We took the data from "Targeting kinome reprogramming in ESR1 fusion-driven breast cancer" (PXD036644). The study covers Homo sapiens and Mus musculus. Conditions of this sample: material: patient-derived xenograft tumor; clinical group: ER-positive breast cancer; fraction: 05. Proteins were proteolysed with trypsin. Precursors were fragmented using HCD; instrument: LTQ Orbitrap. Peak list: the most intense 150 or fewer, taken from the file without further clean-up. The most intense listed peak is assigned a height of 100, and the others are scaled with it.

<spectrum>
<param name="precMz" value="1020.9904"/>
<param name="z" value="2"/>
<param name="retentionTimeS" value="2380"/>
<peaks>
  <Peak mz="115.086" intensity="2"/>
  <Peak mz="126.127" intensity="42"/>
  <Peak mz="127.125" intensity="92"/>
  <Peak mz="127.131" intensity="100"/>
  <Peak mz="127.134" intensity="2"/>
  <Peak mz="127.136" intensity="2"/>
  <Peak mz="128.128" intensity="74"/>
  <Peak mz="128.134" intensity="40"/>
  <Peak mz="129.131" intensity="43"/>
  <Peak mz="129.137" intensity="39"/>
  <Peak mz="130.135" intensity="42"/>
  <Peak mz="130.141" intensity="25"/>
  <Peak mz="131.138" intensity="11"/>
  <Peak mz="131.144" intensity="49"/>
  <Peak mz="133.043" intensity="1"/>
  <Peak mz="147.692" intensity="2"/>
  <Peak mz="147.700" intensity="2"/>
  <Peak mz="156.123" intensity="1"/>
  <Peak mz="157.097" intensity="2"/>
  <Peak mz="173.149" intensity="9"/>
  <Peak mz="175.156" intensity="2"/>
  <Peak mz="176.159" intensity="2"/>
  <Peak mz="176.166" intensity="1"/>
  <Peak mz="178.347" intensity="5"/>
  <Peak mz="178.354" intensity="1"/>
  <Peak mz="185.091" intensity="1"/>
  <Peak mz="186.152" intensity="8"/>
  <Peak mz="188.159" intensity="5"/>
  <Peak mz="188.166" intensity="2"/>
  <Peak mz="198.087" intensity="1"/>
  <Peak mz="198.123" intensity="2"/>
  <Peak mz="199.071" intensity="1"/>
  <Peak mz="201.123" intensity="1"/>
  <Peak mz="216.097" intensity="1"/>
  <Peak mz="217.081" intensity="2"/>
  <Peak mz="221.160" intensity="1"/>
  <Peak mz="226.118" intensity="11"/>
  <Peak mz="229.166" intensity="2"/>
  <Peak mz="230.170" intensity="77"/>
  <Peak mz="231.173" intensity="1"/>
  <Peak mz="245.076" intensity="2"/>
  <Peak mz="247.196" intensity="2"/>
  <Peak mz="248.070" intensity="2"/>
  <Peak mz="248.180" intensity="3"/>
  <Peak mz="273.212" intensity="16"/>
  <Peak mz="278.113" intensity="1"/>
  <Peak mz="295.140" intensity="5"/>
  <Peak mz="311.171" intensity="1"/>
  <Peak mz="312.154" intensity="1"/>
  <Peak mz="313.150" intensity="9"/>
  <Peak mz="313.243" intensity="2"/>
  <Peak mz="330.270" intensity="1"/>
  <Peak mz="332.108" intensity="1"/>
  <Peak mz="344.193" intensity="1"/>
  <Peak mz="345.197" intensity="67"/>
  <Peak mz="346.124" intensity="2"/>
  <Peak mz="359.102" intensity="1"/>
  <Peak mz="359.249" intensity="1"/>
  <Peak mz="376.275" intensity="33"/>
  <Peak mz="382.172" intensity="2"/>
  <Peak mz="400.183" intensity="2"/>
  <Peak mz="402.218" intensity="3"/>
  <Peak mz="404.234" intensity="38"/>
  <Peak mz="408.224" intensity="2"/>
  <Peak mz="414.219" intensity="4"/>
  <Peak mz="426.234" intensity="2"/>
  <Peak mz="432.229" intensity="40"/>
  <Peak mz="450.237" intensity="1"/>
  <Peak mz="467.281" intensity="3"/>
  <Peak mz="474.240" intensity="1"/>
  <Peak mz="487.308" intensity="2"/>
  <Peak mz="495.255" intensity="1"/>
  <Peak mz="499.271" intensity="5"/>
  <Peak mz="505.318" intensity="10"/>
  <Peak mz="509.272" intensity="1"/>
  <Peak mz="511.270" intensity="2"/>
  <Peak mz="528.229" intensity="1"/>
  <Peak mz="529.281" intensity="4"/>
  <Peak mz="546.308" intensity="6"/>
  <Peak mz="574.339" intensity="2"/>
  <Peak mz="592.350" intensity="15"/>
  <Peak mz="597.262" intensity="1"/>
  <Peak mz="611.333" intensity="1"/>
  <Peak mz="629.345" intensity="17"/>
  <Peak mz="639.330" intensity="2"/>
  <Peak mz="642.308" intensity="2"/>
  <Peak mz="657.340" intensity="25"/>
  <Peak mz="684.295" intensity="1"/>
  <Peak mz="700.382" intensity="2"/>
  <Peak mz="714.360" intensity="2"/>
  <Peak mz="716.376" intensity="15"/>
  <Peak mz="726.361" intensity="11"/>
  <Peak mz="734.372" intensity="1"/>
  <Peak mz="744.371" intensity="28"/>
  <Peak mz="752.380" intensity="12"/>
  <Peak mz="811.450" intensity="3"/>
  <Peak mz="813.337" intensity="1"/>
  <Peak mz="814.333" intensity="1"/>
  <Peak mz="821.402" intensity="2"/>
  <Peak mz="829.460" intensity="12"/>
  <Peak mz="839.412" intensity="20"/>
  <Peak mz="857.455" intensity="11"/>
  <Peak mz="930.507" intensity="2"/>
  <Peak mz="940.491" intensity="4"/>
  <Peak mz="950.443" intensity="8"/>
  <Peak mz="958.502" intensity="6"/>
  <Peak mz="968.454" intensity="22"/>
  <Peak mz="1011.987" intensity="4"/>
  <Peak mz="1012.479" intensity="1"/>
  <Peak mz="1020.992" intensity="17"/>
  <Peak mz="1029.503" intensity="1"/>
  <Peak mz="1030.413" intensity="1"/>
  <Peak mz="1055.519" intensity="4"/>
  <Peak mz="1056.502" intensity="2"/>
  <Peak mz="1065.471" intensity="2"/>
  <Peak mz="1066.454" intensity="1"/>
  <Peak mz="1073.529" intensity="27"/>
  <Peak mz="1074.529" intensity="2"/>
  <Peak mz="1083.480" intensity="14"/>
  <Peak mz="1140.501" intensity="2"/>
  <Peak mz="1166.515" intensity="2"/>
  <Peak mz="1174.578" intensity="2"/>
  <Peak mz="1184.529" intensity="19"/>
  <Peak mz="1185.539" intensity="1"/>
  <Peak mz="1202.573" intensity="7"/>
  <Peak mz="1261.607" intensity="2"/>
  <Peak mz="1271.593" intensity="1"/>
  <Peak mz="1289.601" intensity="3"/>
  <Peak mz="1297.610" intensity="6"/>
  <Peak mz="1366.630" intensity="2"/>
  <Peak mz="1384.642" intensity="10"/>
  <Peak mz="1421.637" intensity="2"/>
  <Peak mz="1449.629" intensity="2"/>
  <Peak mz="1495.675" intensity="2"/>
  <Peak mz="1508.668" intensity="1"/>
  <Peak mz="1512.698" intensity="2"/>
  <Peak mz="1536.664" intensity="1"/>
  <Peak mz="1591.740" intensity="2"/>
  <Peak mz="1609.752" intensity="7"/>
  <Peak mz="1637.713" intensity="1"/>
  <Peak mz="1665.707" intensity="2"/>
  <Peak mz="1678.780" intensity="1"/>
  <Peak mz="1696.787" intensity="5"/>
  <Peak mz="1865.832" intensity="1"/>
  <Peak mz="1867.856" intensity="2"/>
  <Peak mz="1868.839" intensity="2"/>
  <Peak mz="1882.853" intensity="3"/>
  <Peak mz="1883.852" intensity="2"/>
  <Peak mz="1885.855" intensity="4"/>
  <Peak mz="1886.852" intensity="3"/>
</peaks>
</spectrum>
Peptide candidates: {"[+229.1629]-DSPQSLTDESC[+57.0215]SEK[+229.1629]": "almost certain"}
Modified residues: a TMT 6/10/11-plex tag on the N-terminus, carbamidomethylation on C11 and a TMT 6/10/11-plex tag on K14
Elemental formula: C77[13C]8H139N19[15N]2O34S
Theoretical neutral mass: 2039.9723 Da
Precursor mass error: -3.0 ppm
Explained intensity: 90%
Cleavages seen: 13 of 13
Protein match: Melanophilin (MLPH, Q9BV36)
Protein positions: 222-235
Organism: Homo sapiens
Measured neutral mass: 2039.966 Da
Order taken from the database: none
Fragment matches:
126.13 → reporter ion
127.13 → reporter ion
127.13 → reporter ion
127.13 → reporter ion
127.14 → reporter ion
128.13 → reporter ion
128.13 → reporter ion
129.13 → reporter ion
129.14 → reporter ion
130.14 → reporter ion
130.14 → reporter ion
131.14 → reporter ion
131.14 → reporter ion
133.04 → imm C(cam)
157.10 → int SP-CO
185.09 → int SP
198.09 → int QS-H2O
198.12 → int PQ-CO
199.07 → int TD-H2O
201.12 → int SL
216.10 → int QS
217.08 → int TD
226.12 → int PQ
230.17 → tag ion
231.17 → tag ion M+1
245.08 → int DE
248.07 → int SC[+57.0215]
295.14 → int SPQ-H2O
313.15 → int SPQ
332.11 → int DES
345.20 → b1
346.12 → int TDE
359.25 → y1-NH3
376.28 → y1
400.18 → int SPQS
404.23 → a2
414.22 → b2-H2O
426.23 → int PQSL
432.23 → b2
487.31 → y2-H2O
505.32 → y2
511.27 → b3-H2O
529.28 → b3
574.34 → y3-H2O
592.35 → y3
629.35 → a4
639.33 → b4-H2O
642.31 → int PQSLTD
657.34 → b4
716.38 → a5
726.36 → b5-H2O
734.37 → y4-H2O
744.37 → b5
752.38 → y4
821.40 → y5-H2O
829.46 → a6
839.41 → y5
857.46 → b6
930.51 → a7
940.49 → b7-H2O
950.44 → y6-H2O
958.50 → b7
968.45 → y6
1011.99 → precursor-H2O^2
1012.48 → precursor-H2O^2 M+1
1020.99 → precursor^2
1055.52 → b8-H2O
1056.50 → b8-NH3
1065.47 → y7-H2O
1066.45 → y7-NH3
1073.53 → b8
1074.53 → b8 M+1
1083.48 → y7
1166.52 → y8-H2O
1174.58 → a9
1184.53 → y8
1185.54 → y8 M+1
1202.57 → b9
1261.61 → a10
1271.59 → b10-H2O
1289.60 → b10
1297.61 → y9
1366.63 → y10-H2O
1384.64 → y10
1421.64 → a11
1449.63 → b11
1495.68 → y11-NH3
1508.67 → a12
1512.70 → y11
1536.66 → b12
1591.74 → y12-H2O
1609.75 → y12
1637.71 → a13
1665.71 → b13
1678.78 → y13-H2O
1696.79 → y13